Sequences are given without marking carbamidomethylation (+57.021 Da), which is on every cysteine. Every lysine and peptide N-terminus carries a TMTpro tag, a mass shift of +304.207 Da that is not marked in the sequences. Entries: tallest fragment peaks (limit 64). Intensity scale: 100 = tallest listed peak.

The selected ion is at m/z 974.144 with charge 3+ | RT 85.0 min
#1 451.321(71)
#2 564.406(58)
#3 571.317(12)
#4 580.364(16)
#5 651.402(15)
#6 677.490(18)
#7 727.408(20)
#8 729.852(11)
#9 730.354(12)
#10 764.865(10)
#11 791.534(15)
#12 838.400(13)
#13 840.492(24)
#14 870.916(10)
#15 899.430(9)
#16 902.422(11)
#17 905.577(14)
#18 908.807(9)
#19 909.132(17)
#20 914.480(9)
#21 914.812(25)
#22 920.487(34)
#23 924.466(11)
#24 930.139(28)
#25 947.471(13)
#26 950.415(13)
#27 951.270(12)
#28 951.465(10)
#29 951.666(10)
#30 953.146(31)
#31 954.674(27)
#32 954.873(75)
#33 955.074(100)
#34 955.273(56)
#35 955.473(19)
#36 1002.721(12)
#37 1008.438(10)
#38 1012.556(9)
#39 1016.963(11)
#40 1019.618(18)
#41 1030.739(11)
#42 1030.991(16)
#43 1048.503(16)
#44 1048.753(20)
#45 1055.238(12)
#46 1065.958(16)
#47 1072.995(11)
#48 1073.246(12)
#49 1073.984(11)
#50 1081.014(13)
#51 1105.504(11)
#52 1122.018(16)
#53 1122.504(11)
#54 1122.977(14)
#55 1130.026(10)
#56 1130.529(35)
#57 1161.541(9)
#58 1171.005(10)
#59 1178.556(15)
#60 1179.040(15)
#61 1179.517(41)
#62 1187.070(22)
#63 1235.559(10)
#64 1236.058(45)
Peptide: EHGVLGNGM[+15.9949]NES[+79.9663]FENNNLIK (prob. 0.99)
PTMs: oxidation on M9 and phosphorylation on S12
Calculated mass: 2919.4083 Da
Bond coverage: 10 of 19
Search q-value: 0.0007
Protein: HECT-type E3 ubiquitin transferase (PF3D7_0704600, C0H4K6)
Species: Plasmodium falciparum
Assignments: [(451.321, "y_1 +K"), (564.406, "y_2 +I"), (677.490, "y_3 +L"), (791.534, "y_4 +N"), (905.577, "y_5 +N"), (1019.618, "y_6 +N"), (571.317, "b_2 +EH"), (727.408, "b_4 +GV"), (840.492, "b_5 +L"), (729.852, "b_11++"), (1008.438, "b_15++"), (1235.559, "b_19++"), (902.422, "b_14-H3PO4++"), (1130.026, "b_18-H3PO4++"), (730.354, "b_11++ isotope")]

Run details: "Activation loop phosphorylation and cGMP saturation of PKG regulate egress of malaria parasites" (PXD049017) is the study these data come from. Material from Plasmodium falciparum 3D7 was analysed. The sample: strain: 3D7; material: schizonts; treatment: compound 2 for 2 h then washout for 15 min; extract: phosphopeptides (SMOAC TiO2 and Fe-NTA), high pH reversed-phase fraction; tmt mix: PKG-GFP control, pkg T695A and pkg T695E lines (rapamycin treated), 3 biological x 2 technical replicates; fraction: 4. Proteins were proteolysed with trypsin. Instrument = Orbitrap Eclipse; fragmentation = CID.